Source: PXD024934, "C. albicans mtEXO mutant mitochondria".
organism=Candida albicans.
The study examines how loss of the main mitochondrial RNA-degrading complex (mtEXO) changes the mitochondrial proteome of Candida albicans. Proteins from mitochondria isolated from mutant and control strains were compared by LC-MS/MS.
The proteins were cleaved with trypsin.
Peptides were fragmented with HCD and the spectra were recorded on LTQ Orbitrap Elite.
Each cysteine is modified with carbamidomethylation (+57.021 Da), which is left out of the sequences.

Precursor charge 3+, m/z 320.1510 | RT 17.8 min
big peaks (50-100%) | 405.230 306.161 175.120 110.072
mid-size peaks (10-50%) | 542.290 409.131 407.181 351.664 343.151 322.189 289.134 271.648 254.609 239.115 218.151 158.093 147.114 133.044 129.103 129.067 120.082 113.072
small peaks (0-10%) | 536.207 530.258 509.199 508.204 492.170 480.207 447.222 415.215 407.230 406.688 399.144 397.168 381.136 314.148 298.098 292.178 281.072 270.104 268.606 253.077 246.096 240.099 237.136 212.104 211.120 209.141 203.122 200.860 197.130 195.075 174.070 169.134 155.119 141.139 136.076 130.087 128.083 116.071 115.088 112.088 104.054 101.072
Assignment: QQCHVMR
Estimated confidence: high
Formula: C37H63N15O11S2; Precursor error: +4.0 ppm; Matched intensity: 61%; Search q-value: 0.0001; Protein match: Complex 1 LYR protein domain-containing protein (CAALFM_C100700WA, Q5ABD5); Protein positions: 91-97; Organism: Candida albicans
Ion assignments:
101.072: a1
104.054: immonium M
110.072: immonium H
112.088: immonium R-NH3
133.044: immonium C(cam)
158.093: y1-NH3
175.120: y1
209.141: internal HV-CO
237.136: internal HV
239.115: b2-H2O
240.099: b2-NH3
268.606: b4-H2O 2+
270.104: internal CH-CO
271.648: y4 2+
289.134: y2-NH3
298.098: internal CH
306.161: y2
314.148: prec-H2O 3+
343.151: y5-NH3 2+
351.664: y5 2+
397.168: internal CHV
399.144: b3-H2O
405.230: y3
407.181: y6-NH3 2+
536.207: b4-H2O
542.290: y4